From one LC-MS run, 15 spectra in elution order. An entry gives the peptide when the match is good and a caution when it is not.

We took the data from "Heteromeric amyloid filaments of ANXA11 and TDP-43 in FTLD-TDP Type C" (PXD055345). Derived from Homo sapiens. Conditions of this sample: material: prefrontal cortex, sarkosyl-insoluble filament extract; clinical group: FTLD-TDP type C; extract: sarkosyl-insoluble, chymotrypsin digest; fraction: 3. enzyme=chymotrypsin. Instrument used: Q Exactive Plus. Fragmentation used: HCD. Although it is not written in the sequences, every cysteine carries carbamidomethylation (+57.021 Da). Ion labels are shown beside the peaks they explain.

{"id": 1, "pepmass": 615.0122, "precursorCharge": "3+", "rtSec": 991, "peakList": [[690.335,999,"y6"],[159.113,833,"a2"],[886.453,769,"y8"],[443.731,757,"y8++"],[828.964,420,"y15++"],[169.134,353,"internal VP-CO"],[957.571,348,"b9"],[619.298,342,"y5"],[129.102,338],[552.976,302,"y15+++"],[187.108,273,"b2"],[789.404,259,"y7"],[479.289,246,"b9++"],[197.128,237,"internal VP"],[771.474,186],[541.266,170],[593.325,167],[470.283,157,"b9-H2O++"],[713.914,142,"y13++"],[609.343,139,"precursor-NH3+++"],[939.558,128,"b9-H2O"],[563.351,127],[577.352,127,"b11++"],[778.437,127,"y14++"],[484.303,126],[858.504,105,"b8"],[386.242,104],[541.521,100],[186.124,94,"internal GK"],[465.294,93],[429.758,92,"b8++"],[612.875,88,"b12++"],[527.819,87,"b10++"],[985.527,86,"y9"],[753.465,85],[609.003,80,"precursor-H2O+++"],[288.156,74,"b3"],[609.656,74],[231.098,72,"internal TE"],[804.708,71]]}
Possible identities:
- SVTEGKKKVPVAGCRVQ	99%
Theoretical neutral mass: 1842.0146 Da
Mass error: +0.1 ppm
Source protein: Translation initiation factor IF-2, mitochondrial (MTIF2, P46199)
Location: 633-649

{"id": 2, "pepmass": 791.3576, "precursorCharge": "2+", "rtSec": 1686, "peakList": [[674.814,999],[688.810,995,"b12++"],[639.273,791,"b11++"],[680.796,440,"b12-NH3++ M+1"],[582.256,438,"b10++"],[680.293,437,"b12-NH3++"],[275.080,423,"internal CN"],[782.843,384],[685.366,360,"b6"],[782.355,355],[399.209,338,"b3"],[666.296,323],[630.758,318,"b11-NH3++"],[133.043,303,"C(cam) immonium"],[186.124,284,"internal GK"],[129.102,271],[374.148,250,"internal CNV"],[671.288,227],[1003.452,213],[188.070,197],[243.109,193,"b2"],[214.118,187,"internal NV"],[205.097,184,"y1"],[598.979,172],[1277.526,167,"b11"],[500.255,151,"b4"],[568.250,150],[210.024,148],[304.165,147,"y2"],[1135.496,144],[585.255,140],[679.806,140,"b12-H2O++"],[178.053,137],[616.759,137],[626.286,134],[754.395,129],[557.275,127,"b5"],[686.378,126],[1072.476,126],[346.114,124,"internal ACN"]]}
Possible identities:
- NQRTGKCSACNVW with an M+1 precursor	99%
Theoretical neutral mass: 1579.6984 Da
Source protein: Cold shock domain-containing protein E1 (CSDE1, O75534)
Location: 724-736

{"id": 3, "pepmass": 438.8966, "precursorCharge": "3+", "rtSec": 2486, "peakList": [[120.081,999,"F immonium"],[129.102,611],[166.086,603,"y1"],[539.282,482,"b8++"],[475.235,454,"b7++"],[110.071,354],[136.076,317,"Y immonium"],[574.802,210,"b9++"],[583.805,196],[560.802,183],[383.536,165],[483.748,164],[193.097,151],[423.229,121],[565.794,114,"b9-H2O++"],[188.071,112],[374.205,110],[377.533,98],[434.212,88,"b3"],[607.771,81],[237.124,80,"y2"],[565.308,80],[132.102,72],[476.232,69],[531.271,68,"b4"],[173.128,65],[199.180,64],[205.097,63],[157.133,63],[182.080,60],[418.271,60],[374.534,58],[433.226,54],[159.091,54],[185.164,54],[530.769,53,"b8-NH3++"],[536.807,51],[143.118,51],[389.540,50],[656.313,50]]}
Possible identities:
- RYNPRFDKAF with an M+1 precursor	99%
Theoretical neutral mass: 1312.6677 Da
Source protein: Structural maintenance of chromosomes protein 3 (SMC3, Q9UQE7)
Location: 614-623

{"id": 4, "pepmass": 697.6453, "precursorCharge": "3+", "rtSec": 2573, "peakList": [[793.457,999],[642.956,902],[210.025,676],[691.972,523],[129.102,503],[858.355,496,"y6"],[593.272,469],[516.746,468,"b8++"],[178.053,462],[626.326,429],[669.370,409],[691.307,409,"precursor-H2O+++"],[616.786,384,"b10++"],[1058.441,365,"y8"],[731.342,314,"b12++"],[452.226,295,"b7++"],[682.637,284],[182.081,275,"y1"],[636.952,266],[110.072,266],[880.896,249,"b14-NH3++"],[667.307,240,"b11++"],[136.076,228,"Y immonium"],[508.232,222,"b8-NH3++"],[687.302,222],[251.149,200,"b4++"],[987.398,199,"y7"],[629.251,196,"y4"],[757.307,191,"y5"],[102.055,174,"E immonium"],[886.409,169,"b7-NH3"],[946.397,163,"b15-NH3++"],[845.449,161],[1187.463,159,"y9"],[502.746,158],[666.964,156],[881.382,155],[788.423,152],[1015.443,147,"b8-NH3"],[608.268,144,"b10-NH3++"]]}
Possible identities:
- STRRSWEEAETQCRMY with an M+1 precursor	99%
Theoretical neutral mass: 2088.9106 Da
Source protein: Brevican core protein (BCAN, Q96GW7)
Location: 704-719

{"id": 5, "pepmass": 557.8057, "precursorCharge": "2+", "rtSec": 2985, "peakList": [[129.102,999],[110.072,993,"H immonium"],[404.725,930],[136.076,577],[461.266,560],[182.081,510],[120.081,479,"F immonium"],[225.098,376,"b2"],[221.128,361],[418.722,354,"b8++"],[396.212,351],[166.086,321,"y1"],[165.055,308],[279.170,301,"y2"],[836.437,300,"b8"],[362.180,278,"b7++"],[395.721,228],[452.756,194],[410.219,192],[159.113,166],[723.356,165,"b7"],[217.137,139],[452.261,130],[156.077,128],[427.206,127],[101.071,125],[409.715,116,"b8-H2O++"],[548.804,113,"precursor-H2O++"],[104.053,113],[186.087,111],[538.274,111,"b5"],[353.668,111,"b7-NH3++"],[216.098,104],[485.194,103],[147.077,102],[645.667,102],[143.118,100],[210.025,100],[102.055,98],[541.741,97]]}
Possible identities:
- HSNAKNAILF	99%
Theoretical neutral mass: 1113.5931 Da
Mass error: +3.4 ppm
Source protein: AP-2 complex subunit alpha-1 (AP2A1, O95782)
Location: 302-311

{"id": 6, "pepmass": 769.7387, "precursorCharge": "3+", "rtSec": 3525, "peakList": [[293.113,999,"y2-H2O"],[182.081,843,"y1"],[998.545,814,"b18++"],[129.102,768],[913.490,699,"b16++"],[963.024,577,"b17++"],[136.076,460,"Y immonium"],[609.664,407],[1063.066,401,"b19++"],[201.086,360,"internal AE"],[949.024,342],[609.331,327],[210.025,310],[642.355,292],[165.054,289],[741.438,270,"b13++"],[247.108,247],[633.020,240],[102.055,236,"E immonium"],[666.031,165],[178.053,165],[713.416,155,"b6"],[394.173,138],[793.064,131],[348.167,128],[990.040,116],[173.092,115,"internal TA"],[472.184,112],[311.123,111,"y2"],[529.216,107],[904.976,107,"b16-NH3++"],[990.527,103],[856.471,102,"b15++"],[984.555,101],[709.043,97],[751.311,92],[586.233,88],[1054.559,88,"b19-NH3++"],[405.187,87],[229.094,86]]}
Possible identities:
- KLTEQIKIAQTARDDNVAEY with an M+1 precursor	90%
Theoretical neutral mass: 2305.1914 Da
Source protein: Transmembrane and coiled-coil domains protein 1 (TMCC1, O94876)
Location: 243-262

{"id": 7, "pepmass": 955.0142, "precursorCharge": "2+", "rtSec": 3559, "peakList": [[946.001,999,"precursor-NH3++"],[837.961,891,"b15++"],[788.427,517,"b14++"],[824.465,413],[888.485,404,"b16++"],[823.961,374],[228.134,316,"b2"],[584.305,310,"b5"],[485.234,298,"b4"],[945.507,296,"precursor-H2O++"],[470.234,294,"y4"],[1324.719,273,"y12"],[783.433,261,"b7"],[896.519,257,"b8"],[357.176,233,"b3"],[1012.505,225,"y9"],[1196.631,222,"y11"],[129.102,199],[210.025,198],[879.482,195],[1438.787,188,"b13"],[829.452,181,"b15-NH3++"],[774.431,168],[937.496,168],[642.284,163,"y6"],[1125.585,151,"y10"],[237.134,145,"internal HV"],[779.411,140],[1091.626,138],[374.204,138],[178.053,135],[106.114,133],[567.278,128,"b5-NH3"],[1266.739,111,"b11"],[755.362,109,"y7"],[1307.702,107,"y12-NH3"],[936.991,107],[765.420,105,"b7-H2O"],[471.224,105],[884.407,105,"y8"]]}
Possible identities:
- LNEQVKAIKELGDHVTN with an M+1 precursor	90%
Theoretical neutral mass: 1907.0112 Da

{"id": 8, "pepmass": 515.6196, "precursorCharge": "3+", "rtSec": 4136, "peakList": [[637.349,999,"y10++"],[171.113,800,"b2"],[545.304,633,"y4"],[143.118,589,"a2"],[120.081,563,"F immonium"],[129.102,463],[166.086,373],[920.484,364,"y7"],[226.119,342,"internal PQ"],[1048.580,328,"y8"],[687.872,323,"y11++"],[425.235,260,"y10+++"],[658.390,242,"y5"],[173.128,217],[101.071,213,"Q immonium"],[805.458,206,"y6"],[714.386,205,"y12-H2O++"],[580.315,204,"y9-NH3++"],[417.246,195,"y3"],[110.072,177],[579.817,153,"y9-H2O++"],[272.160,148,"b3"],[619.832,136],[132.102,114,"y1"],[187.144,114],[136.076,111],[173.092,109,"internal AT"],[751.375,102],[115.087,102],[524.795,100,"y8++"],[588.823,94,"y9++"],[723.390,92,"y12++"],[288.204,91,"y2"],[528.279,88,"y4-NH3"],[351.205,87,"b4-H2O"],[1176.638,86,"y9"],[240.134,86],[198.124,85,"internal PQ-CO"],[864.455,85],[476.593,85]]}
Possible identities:
- VATPQKN[Deamidated]FLQERL	99%
Theoretical neutral mass: 1543.8358 Da
Mass error: +0.7 ppm
Source protein: Histidine--tRNA ligase, mitochondrial (HARS2, P49590)
Location: 414-426

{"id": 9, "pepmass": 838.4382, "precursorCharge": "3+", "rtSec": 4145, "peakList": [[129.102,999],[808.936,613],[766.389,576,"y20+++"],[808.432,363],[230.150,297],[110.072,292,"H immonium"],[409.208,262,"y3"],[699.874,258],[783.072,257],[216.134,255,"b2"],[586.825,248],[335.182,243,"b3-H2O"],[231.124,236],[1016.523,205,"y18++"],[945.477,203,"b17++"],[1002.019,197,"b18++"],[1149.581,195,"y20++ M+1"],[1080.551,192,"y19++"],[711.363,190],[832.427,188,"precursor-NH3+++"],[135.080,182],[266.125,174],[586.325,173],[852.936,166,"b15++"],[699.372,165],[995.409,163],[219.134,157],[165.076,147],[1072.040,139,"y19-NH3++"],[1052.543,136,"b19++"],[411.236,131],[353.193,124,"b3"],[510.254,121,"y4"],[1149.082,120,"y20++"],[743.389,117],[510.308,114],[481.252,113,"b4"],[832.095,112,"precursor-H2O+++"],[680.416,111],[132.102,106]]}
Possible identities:
- SKHQTVQLPREGLDDQGLTKDF with an M+1 precursor	90%
Theoretical neutral mass: 2511.2718 Da
Source protein: Polypyrimidine tract-binding protein 2 (PTBP2, Q9UKA9)
Location: 410-431

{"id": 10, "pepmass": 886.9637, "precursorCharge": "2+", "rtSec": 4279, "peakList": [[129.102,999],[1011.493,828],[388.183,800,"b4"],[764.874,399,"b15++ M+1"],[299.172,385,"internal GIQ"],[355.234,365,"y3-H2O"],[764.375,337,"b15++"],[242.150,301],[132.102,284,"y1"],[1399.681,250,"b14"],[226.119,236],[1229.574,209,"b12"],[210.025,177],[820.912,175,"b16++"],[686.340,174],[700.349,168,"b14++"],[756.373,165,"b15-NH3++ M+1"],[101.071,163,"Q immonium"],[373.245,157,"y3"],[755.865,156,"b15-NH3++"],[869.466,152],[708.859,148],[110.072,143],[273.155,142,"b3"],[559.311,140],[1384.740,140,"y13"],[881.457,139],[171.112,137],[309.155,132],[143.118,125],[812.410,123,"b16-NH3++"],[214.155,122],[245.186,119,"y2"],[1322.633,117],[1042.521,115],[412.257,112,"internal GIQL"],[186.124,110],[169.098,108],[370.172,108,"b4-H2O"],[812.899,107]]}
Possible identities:
- SGKDPNSKDNSVGIQLL with an M+1 precursor	90%
Theoretical neutral mass: 1770.9112 Da
Source protein: DNA-dependent protein kinase catalytic subunit (PRKDC, P78527)
Location: 2261-2277

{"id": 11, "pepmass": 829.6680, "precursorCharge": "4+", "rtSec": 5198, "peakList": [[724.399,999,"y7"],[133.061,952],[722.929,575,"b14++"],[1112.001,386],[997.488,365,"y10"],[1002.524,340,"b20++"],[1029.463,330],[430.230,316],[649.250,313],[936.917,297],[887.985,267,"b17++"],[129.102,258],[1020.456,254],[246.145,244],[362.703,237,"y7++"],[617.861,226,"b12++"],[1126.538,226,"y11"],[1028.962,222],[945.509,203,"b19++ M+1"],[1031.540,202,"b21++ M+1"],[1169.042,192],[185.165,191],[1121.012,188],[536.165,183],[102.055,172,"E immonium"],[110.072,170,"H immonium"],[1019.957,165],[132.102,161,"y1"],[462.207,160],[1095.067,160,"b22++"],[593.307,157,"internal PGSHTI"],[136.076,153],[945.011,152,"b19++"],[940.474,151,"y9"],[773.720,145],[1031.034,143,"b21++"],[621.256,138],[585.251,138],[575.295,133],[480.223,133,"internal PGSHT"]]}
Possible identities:
- KTEIIGGVVVHTPISQN[Deamidated]GGDGQEGSEPGSHTIL with an M+1 precursor	85%
Theoretical neutral mass: 3313.6426 Da
Source protein: Pleckstrin homology domain-containing family A member 2 (PLEKHA2, Q9HB19)
Location: 147-179

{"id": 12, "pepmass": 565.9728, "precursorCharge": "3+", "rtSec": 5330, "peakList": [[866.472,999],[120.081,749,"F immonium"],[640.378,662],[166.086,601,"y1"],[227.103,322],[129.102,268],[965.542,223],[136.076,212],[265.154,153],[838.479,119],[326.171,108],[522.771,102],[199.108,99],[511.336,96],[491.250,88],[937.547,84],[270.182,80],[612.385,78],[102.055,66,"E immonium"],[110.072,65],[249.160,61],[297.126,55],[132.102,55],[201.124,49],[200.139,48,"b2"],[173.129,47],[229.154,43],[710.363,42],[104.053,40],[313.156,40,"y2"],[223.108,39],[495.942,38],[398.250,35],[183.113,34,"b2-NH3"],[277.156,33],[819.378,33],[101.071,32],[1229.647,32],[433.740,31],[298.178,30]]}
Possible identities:
- KATPEEKLKLEDFF with an M+1 precursor	60%

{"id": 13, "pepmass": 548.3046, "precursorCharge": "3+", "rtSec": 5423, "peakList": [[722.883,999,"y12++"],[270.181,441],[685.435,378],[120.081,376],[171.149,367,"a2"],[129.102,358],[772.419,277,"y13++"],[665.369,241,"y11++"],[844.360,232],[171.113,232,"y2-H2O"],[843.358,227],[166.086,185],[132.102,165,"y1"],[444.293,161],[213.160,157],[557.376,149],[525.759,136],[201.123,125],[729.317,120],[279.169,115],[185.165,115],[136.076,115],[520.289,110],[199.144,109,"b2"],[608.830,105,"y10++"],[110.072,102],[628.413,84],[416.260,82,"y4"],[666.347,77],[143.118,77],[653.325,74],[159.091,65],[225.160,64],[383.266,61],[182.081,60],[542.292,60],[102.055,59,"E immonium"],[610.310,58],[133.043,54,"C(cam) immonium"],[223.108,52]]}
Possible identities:
- VVDICIREIEARGL	85%
- VVDLSTTKSHRTVVT	5%
Another sequence also explains some of the peaks.
Theoretical neutral mass: 1641.8872 Da
Mass error: +2.9 ppm
Source protein: Beta-chimaerin (CHN2, P52757)
Location: 293-306

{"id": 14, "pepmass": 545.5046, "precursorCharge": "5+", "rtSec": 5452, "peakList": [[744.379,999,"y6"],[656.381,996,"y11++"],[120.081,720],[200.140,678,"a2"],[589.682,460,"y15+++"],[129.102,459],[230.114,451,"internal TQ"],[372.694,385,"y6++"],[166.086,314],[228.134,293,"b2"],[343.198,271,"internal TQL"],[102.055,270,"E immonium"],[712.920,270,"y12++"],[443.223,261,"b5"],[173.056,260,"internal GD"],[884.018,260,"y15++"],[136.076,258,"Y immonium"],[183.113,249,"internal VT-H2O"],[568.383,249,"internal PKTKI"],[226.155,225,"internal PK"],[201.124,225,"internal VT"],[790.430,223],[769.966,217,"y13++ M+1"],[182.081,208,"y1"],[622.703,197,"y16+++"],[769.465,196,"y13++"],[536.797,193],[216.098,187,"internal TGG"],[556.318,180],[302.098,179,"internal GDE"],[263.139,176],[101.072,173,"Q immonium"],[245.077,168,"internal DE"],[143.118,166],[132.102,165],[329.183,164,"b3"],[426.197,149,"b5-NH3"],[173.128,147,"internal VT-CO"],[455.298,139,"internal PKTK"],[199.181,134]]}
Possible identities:
- NLTGGIGDEVTQLIPKTKIPAHTRY with an M+1 precursor	90%
Theoretical neutral mass: 2721.4814 Da
Source protein: Target of rapamycin complex subunit LST8 (MLST8, Q9BVC4)
Location: 198-222

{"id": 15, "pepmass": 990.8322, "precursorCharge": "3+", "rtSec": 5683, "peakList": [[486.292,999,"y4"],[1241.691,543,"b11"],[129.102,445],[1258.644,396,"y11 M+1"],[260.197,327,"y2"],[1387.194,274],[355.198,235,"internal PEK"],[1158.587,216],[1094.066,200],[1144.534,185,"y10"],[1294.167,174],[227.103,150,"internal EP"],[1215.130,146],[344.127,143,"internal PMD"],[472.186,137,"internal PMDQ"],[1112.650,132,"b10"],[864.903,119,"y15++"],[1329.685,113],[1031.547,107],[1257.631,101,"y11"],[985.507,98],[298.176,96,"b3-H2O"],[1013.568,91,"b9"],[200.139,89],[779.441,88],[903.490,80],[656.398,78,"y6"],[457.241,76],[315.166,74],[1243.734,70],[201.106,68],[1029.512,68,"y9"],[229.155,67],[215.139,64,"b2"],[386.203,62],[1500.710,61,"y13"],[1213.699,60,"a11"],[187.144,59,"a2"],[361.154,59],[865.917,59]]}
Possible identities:
- LTTFPRPVTVEPMDQLDDEEGLPEKL with an M+1 precursor	90%
Theoretical neutral mass: 2968.4740 Da
Source protein: Non-POU domain-containing octamer-binding protein (NONO, Q15233)
Location: 215-240